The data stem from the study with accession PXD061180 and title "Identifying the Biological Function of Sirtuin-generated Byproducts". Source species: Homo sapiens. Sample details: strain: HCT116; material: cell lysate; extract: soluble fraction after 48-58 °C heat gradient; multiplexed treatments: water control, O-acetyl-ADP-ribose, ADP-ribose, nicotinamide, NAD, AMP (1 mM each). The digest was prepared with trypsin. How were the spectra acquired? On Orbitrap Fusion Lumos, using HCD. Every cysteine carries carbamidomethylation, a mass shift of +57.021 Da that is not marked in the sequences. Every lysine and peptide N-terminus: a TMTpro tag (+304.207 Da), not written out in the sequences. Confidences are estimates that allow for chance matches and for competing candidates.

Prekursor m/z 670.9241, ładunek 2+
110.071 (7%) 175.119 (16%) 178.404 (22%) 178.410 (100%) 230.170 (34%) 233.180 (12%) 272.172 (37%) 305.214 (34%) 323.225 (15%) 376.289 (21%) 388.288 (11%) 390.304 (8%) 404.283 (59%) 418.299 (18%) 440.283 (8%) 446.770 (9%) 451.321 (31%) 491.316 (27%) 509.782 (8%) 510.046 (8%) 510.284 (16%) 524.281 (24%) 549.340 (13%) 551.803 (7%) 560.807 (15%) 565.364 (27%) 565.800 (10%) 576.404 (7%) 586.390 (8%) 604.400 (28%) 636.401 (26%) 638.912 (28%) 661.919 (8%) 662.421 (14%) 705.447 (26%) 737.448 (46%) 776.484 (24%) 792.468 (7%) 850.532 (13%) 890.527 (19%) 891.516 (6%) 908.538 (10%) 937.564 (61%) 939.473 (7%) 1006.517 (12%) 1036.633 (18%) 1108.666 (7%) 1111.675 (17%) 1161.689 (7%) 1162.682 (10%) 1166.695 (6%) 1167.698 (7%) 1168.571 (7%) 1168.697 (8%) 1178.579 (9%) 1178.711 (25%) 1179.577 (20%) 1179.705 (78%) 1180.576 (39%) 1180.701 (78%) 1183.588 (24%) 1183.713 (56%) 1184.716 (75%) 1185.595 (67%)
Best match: VSITANK
Certainty: 98%
Molecular formula: C47[13C]14H107N11[15N]4O17; Calculated mass: 1339.8320 Da; Mass error: +1.2 ppm; Neutral mass: 1339.834 Da; Cleavage: one end was not made by the enzyme; Order not shown by the fragments: none
Fragment annotation: tag ion (305.214); a1 (376.289); b1 (404.283); y1 (451.321); b2 (491.316); y2 (565.364); a3 (576.404); b3-18 (586.390); b3 (604.400); y3 (636.401); precursor-18^2+ (661.919); b4 (705.447); y4 (737.448); b5 (776.484); y5 (850.532); b6 (890.527); y6 (937.564)